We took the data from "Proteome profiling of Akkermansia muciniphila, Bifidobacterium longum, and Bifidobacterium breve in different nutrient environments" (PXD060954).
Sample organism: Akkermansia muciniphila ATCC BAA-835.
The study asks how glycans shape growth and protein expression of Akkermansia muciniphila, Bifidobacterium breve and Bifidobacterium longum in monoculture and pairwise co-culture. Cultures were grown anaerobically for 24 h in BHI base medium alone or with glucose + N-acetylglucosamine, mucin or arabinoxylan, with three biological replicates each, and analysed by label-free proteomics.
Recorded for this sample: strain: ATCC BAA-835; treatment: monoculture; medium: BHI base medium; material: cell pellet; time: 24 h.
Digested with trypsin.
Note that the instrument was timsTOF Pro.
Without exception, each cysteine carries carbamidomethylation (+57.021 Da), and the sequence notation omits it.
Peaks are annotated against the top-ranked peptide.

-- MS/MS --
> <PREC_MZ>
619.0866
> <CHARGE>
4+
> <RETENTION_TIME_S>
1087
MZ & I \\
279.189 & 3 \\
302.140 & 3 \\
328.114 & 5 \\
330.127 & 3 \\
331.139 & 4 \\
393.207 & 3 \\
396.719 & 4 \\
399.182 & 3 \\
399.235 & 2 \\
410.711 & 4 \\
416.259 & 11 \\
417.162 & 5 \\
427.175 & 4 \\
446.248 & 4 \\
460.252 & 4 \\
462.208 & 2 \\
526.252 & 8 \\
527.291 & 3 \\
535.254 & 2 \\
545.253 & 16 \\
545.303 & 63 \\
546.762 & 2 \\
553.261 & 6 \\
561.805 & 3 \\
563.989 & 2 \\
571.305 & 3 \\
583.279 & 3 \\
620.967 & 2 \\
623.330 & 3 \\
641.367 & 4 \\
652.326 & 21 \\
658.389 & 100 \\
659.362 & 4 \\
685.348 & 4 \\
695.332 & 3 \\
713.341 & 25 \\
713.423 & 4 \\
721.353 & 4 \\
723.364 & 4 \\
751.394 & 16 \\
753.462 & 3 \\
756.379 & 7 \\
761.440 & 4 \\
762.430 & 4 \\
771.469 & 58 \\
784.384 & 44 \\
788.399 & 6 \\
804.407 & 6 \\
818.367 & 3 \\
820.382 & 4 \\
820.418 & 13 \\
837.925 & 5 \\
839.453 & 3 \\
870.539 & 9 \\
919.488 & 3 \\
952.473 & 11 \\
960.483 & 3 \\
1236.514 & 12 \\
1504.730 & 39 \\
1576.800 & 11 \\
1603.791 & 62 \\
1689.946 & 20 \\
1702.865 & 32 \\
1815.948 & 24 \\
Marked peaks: y3 at 416.259, y4 at 545.303, y5 at 658.389, y6 at 771.469, y7 at 870.539, y13^2 at 761.440, y15 at 1689.946, y15^3 at 563.989, b5 at 545.253, b7 at 713.341, b8 at 784.384, b10 at 952.473, b12^3 at 393.207, b15 at 1504.730, b16 at 1603.791, b17 at 1702.865, b18 at 1815.948, y3-17 at 399.235, y4-18 at 527.291, y5-17 at 641.367, y6-18 at 753.462, b7-18 at 695.332, a7 at 685.348, internal PDD at 328.114, internal EEA at 330.127, internal SEEA at 417.162, internal PDDVV at 526.252, internal PKPDD at 553.261, internal PKPDDV at 652.326
Putative peptide: KSEEAPAAPAPKPDDVVLLEQIR
Chance of being right: 0.99
PTMs: none; Bonds covered: 11 of 22; Protein match: Large-conductance mechanosensitive channel (mscL, B2UQG9); Order not fixed by the main ion series: K1-A5, P6-A7, P9-A10, P11-K12, P13-D15, Q21-R23